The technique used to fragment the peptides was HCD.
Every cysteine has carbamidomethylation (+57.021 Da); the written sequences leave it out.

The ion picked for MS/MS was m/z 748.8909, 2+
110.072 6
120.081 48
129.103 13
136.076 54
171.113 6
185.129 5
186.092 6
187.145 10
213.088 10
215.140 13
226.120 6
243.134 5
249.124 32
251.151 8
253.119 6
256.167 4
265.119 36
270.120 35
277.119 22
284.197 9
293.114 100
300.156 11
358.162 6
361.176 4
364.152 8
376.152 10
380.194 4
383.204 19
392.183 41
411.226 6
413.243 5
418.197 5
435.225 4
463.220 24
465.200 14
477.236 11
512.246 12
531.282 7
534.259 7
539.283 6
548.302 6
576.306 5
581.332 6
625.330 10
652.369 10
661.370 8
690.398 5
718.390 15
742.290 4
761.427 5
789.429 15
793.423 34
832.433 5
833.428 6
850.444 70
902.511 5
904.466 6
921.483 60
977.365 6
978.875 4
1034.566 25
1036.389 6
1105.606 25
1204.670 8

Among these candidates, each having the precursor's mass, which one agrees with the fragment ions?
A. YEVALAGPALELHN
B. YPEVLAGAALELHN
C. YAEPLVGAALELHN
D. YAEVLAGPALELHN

A fits best. Ion types: b and y; matched: 14 for A, 4 for B, 5 for C and 11 for D.

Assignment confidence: 99%
Ion assignments: 110.072 -> Imm-H, 136.076 -> Imm-Y, 171.113 -> int. VA, 185.129 -> int. AL, 215.140 -> int. LE-CO, 226.120 -> int. AGP, 243.134 -> int. LE, 251.151 -> int. LH, 256.167 -> int. ALA, 265.119 -> a2, 270.120 -> y2, 284.197 -> int. VAL, 293.114 -> b2, 300.156 -> int. EVA, 380.194 -> int. ELH, 383.204 -> y3, 392.183 -> b3, 411.226 -> int. PALE, 413.243 -> int. EVAL, 435.225 -> a4, 463.220 -> b4, 512.246 -> y4, 576.306 -> b5, 625.330 -> y5, 661.370 -> int. PALELH, 793.423 -> y7, 832.433 -> y8-H2O, 850.444 -> y8, 921.483 -> y9, 1034.566 -> y10, 1105.606 -> y11, 1204.670 -> y12